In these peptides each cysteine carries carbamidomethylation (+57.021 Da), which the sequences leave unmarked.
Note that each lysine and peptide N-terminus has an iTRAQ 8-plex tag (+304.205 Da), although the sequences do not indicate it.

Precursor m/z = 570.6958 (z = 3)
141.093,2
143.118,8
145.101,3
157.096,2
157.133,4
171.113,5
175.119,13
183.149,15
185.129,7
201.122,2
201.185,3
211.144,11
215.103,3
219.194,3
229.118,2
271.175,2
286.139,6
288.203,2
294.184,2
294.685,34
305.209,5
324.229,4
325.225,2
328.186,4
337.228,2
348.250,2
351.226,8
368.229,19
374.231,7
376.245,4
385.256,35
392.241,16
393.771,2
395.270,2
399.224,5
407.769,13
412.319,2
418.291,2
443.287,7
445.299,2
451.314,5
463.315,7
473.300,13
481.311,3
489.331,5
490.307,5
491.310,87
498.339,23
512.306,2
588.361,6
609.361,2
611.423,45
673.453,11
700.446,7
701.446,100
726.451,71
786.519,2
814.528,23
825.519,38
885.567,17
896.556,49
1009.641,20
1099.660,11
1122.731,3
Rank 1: SVPIIAVDILPIR
Assignment confidence: near certain
Modified residues: only the fixed ones; Chemical formula: C73[13C]7H140N19[15N]O20; Error: -6.0 ppm; Intensity explained: 84%; Backbone bonds with an ion: 12 of 12; Source protein: Ribosomal RNA methyltransferase FtsJ domain-containing protein (PTTT1_LOCUS29848, A0A8J9T8D5); Taxon: Phaeodactylum tricornutum; Measured neutral mass: 1709.066 Da; Residues whose order the peaks leave open: none
Interpreted peaks:
175.119 y1
288.203 y2
385.256 y3
498.339 y4
611.423 y5
726.451 y6
825.519 y7
896.556 y8
1009.641 y9
1122.731 y10
392.241 b1
491.310 b2
588.361 b3
701.446 b4
814.528 b5
885.567 b6
1099.660 b8
271.175 y2-NH3
368.229 y3-NH3
481.311 y4-NH3
473.300 b2-H2O
463.315 a2
673.453 a4
143.118 int. AV-CO
157.133 int. IA-CO
171.113 int. AV
183.149 int. PI-CO
185.129 int. IA
201.122 int. DI-CO
211.144 int. PI
215.103 int. VD
229.118 int. DI
286.139 int. AVD
324.229 int. PII
328.186 int. VDI
399.224 int. IAVD
609.361 int. PIIAVD

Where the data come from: In terms of species, the sample is from Phaeodactylum tricornutum. Conditions of this sample: material: cells. Peptides were generated by digestion with trypsin. Acquired on LTQ Orbitrap Velos.